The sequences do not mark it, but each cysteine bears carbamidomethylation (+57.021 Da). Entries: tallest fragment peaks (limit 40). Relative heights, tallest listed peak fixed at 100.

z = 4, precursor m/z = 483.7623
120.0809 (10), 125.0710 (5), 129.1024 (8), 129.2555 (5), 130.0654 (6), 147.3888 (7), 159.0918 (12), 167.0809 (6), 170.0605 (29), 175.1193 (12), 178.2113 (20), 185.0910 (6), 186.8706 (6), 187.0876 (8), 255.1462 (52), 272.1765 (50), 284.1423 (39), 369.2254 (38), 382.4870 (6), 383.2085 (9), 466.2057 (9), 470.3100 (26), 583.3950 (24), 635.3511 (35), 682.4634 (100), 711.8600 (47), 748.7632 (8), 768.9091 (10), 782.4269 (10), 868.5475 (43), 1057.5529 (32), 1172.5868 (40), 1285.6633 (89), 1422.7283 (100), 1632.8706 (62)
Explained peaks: immonium W at 159.09; y(1) at 175.12; a(2) at 272.18; a(3) at 369.23; y(12)(2+) at 711.86; y(9) at 1057.55; y(10) at 1172.59; y(11) at 1285.66; y(12) at 1422.73; y(14) at 1632.87
Hits: {"WLPLHLN(deam)GLAECPVRR": 0.80}

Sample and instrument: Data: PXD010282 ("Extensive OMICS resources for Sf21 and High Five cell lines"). Species in the dataset: Spodoptera frugiperda and Trichoplusia ni. Sample details: strain: High Five; material: cells; extract: tryptic peptides, high pH reversed-phase prefractionated; method: MaxQuant Andromeda peak list, HCD FTMS. Enzymatic digestion was performed using trypsin. The software merged each recognised isotope cluster into one peak at charge 1.